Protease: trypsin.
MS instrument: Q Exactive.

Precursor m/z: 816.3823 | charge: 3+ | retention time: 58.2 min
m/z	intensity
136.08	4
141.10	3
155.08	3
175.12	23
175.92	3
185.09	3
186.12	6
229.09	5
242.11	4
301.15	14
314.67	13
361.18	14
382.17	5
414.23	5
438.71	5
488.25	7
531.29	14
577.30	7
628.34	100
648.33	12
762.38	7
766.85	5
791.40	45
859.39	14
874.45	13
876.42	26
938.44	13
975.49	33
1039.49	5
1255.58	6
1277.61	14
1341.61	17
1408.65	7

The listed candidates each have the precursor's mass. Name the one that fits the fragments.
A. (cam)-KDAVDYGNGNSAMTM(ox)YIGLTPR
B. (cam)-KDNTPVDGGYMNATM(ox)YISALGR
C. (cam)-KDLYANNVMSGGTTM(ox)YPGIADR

Option C.

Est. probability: 0.85
Could also be: K(cam)DLYANNVMSGGTTM(ox)YPGIADR 0.05
Matched peaks, taking the likeliest candidate: 136.08 = Imm-Y, 155.08 = internal PG, 175.12 = y1, 186.12 = b1, 229.09 = internal NN, 301.15 = b2, 314.67 = y6²⁺, 361.18 = y3, 414.23 = b3, 438.71 = b7²⁺, 488.25 = b8²⁺, 531.29 = y5, 577.30 = b4, 628.34 = y6, 648.33 = b5, 762.38 = b6, 791.40 = y7, 859.39 = b7-NH3, 874.45 = y8-CH4SO, 876.42 = b7, 938.44 = y8, 975.49 = b8, 1039.49 = y9, 1277.61 = y13-CH4SO, 1341.61 = y13, 1408.65 = b13